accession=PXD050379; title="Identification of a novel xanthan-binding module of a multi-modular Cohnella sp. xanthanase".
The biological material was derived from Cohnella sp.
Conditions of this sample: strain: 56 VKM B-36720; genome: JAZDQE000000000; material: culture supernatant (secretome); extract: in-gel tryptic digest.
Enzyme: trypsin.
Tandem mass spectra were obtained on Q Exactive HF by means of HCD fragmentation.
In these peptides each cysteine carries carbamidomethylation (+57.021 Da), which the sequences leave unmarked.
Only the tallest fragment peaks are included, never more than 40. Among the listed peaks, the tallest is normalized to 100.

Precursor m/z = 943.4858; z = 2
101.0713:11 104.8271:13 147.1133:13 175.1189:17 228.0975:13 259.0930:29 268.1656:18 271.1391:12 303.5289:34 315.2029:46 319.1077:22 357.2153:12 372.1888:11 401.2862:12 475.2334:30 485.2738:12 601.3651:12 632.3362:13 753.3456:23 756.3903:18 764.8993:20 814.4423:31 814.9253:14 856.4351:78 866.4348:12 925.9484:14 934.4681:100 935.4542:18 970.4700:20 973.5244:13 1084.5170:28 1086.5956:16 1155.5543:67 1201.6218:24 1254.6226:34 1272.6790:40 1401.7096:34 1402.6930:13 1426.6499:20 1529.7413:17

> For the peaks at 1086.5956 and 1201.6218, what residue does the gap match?
The spacing comes out at 115.0262. That corresponds to aspartate (D), residue mass 115.0269.

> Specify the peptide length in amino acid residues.
Its length is 16 residues.

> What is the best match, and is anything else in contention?
  EEVQQADLDKEAEILR (0.99)

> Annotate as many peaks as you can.
y1+ at 175.1189 | y3+ at 401.2862 | y5+ at 601.3651 | y8+ at 973.5244 | y9+ at 1086.5956 | y10+ at 1201.6218 | y11+ at 1272.6790 | y13++ at 764.8993 | y14++ at 814.4423 | b2+ at 259.0930 | b15++ at 856.4351 | y13-NH3++ at 756.3903 | prec-H2O++ at 934.4681 | int(LDK) at 357.2153 | Q immonium at 101.0713

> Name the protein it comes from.
Elongation factor Ts (tsf, A0ABT6TH80, Cohnella hashimotonis), residues 112 to 127.

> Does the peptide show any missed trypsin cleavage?
1 (after K10).

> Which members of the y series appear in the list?
y1, y3, y5, y8, y9, y10, y11, y13 and y14.